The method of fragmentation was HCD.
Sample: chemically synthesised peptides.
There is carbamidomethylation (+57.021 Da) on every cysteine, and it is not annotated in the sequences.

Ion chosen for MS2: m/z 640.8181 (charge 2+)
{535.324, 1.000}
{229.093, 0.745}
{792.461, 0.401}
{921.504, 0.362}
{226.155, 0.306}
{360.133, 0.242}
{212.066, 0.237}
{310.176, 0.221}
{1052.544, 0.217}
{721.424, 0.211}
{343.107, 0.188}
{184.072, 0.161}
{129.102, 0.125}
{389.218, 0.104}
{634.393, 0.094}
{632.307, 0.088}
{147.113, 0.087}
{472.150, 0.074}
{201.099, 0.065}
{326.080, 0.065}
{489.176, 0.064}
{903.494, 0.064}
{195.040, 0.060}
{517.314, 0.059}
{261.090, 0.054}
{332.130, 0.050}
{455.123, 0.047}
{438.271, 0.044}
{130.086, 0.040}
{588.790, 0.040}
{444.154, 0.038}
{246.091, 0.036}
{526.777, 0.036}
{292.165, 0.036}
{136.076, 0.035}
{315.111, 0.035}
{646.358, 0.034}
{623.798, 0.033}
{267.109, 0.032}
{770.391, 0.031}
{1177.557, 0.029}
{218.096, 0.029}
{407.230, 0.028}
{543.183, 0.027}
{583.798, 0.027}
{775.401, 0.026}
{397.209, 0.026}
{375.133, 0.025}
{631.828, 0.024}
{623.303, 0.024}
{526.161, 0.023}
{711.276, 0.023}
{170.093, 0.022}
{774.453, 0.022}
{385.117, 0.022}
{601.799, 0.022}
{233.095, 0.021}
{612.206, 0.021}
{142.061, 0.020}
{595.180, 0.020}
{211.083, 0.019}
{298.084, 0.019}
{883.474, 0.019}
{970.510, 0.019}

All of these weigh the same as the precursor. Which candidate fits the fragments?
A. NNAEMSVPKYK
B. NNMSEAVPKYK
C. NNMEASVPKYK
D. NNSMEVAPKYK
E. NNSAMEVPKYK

Best fit: C
The number of matched b and y ions is 10 for A, 11 for B, 14 for C, 8 for D and 9 for E.

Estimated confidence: 0.99
Annotation:
  147.113 y1
  310.176 y2
  438.271 y3
  535.324 y4
  634.393 y5
  721.424 y6
  792.461 y7
  921.504 y8
  1052.544 y9
  526.777 y9²⁺
  583.798 y10²⁺
  229.093 b2
  360.133 b3
  489.176 b4
  129.102 y1-H2O
  130.086 y1-NH3
  292.165 y2-H2O
  517.314 y4-H2O
  774.453 y7-H2O
  903.494 y8-H2O
  211.083 b2-H2O
  212.066 b2-NH3
  343.107 b3-NH3
  472.150 b4-NH3
  543.183 b5-NH3
  201.099 a2
  632.307 prec-NH3²⁺
  218.096 int(NM-CO)
  226.155 int(PK)
  233.095 int(ME-CO)
  246.091 int(NM)
  261.090 int(ME)
  332.130 int(MEA)
  375.133 int(NME)
  389.218 int(PKY)
  136.076 immonium Y